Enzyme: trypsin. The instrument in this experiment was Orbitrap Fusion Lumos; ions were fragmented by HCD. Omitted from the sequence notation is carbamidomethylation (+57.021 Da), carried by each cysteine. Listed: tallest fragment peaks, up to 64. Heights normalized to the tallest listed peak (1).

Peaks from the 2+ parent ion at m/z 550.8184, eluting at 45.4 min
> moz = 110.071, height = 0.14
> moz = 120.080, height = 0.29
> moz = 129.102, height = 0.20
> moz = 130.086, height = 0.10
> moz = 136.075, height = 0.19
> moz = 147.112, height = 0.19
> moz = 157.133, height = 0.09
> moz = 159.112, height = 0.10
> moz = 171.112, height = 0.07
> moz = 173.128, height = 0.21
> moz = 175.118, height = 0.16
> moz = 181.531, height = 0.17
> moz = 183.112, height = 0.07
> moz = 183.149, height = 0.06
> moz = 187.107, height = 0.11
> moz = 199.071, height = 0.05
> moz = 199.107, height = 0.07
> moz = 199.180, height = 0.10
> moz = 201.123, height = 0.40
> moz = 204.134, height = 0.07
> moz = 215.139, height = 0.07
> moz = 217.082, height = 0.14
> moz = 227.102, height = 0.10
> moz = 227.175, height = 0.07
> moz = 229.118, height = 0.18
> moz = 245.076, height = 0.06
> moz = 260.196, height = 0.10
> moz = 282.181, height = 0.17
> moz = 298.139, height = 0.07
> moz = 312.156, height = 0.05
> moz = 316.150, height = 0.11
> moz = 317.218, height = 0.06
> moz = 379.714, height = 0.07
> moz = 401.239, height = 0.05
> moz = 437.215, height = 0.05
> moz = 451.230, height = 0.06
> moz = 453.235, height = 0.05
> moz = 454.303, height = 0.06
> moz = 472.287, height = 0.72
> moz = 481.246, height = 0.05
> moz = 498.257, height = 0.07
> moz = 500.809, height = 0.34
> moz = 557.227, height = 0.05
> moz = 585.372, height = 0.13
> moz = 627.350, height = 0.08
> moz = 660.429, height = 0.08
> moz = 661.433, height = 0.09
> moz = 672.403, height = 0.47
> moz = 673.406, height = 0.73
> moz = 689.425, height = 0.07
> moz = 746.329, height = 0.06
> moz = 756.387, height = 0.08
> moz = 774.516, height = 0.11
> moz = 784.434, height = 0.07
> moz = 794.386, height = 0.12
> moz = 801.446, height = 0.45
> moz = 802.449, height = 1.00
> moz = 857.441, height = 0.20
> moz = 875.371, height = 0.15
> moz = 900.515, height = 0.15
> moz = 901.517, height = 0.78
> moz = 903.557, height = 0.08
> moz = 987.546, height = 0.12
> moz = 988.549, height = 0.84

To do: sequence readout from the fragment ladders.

For precursor m/z 550.8184 and charge 2+: neutral mass 1099.622 Da.

Reading the y ions from the C-terminus, with water plus a proton (19.018) as the start:
y1 175.118: +156.100 = R
y 472.287: +297.169 = a gap of unknown composition
y 585.372: +113.085 = L/I
y 672.403: +87.031 = S
y 801.446: +129.043 = E
y 900.515: +99.069 = V
y 987.546: +87.031 = S
From the final y ion to the whole peptide (MH+): 113.08 = L/I

Result: LSVESL[297.169 Da]R, incomplete where a mass is shown. Mass does not tell L from I, so L stands for either.

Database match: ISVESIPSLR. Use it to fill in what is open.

297.169: PSL, 297.169 by calculation
Calculated mass 1099.624 Da; observed 1099.622 Da.

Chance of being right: 0.99
Matched peaks:
  173.128 a2
  175.118 y1
  183.112 b2-H2O
  201.123 b2
  282.181 b3-H2O
  298.139 SVE-H2O internal
  316.150 SVE internal
  472.287 y4
  498.257 b5-H2O
  585.372 y5
  672.403 y6
  801.446 y7
  900.515 y8
  987.546 y9
Probably co-isolated: DETEFYLGK, charge 2, m/z 551.26; its peaks: y1 147.112, y2 204.134, b2 245.076, y3 317.218, y5 627.350, y6 756.387, y7 857.441